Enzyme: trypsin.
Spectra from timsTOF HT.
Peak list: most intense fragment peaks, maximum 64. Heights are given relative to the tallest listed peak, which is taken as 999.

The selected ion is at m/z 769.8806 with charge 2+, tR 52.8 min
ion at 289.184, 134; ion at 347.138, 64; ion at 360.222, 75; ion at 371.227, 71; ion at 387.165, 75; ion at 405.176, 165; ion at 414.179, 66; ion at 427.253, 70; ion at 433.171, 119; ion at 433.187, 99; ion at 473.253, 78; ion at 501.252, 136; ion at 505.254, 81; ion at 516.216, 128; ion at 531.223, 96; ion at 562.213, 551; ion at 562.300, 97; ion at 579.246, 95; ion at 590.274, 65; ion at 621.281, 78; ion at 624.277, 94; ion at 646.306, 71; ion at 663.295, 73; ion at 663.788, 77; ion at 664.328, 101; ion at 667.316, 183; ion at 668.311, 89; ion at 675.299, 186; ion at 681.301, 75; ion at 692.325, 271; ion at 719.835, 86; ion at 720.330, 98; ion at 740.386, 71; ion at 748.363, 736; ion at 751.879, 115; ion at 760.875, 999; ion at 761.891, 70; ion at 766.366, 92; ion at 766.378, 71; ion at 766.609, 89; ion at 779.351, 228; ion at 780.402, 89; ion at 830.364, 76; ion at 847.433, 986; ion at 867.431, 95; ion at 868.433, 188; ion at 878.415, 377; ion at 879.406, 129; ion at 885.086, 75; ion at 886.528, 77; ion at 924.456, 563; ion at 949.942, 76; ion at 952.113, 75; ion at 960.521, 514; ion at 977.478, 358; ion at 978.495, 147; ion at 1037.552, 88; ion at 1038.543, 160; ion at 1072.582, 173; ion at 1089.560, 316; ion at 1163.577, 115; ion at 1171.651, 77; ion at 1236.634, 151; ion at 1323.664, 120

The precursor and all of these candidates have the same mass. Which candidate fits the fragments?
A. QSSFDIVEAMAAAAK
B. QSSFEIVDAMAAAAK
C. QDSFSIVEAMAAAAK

Best fit: B

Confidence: 0.99
Peak identities: 289.184 y3, 360.222 y4, 433.171 b4-17, 562.213 b5-17, 562.300 y6, 579.246 b5, 664.328 a6, 675.299 b6-17, 692.325 b6, 748.363 y8, 760.875 precursor-18^2+, 847.433 y9, 960.521 y10, 1089.560 y11, 1236.634 y12, 1323.664 y13